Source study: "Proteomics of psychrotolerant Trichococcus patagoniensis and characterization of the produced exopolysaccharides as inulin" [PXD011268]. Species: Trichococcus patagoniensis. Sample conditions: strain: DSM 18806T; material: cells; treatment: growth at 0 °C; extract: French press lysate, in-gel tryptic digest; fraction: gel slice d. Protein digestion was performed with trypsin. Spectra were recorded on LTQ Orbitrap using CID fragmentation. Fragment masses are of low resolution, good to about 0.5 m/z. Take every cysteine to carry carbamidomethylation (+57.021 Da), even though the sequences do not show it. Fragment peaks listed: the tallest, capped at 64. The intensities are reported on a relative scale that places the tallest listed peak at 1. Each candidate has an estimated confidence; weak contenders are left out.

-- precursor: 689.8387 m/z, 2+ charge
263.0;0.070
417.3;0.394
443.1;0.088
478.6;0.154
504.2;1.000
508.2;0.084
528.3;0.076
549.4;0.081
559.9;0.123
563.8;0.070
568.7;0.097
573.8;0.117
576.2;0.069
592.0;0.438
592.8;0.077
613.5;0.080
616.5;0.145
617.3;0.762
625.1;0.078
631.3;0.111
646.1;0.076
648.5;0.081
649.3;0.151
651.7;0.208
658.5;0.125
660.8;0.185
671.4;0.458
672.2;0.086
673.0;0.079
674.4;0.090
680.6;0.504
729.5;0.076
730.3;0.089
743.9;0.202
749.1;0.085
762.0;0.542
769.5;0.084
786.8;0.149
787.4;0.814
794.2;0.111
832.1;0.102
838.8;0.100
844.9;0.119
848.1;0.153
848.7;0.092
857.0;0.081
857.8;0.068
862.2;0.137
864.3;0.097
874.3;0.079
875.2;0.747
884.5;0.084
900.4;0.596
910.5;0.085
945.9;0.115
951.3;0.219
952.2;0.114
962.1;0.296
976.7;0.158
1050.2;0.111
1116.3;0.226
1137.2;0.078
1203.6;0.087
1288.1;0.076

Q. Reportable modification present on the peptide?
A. Yes, the peptide carries oxidation on M1.

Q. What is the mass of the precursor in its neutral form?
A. From (m/z − 1.00728) × 2 we get 1377.663 Da.

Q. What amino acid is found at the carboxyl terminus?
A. Arginine, R.

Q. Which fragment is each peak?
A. 417.3 [y4] | 504.2 [y5 +S] | 617.3 [y6 +L] | 730.3 [y7 +L] | 787.4 [y8 +G] | 900.4 [y9 +I] | 616.5 [y12^2+ +DSE] | 263.0 [b2 +M[Oxidation]D] | 592.0 [b5 +SEI] | 649.3 [b6 +G] | 762.0 [b7 +L] | 875.2 [b8 +L] | 631.3 [b6-H2O] | 680.6 [p-H2O^2+] | 592.8 [b5 13C]

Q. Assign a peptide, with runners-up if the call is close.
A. M[Oxidation]DSEIGLLSGGQR
Confidence in the match: 0.99
Next best: nothing close

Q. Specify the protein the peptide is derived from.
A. Putative ABC transport system ATP-binding protein (C8U37_108101, A0A2T5IL53), residues 148 to 160.

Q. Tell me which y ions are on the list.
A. y4, y5, y6, y7, y8, y9 and y12.

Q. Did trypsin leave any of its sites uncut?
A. No missed sites.

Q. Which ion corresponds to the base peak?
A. The ion observed at m/z 504.2 is y5. It represents the last 5 residues (SGGQR), charge 1+.